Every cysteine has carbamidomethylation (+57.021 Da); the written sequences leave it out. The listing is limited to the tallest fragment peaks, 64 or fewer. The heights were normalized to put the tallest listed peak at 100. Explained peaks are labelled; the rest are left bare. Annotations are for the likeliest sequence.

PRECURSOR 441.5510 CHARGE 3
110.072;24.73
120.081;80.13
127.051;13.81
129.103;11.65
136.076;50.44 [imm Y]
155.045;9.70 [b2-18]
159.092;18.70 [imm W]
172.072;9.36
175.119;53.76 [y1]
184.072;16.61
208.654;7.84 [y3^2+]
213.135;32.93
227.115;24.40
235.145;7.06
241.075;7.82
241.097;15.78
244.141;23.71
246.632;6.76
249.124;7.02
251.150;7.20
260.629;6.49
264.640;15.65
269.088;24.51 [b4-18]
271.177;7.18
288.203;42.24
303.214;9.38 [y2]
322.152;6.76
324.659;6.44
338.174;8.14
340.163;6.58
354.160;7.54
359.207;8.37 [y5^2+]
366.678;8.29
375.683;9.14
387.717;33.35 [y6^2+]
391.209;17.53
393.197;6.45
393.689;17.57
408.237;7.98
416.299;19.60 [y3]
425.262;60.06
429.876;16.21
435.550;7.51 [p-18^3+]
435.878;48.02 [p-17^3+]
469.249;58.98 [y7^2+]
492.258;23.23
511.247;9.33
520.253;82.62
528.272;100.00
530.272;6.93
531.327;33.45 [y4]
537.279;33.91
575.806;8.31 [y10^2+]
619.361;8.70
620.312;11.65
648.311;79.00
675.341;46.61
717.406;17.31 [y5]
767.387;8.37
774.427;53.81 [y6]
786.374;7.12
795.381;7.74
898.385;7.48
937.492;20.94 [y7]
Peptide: GN(+0.98)GGVYGWDLKR (0.85) or GNGGVYGWDLKR via the M+1 peak (0.05)
Deamidation and a 13C precursor both add about 1 Da.
Formula: C59H87N17O18
Share of listed intensity explained: 33%
Bonds covered: 8 of 11
Taxon: Homo sapiens
Precursor neutral mass: 1321.631 Da
Order taken from the database: G1-N2, G3-V5

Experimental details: This one is from Homo sapiens. Protease used: trypsin. Fragmentation type: HCD.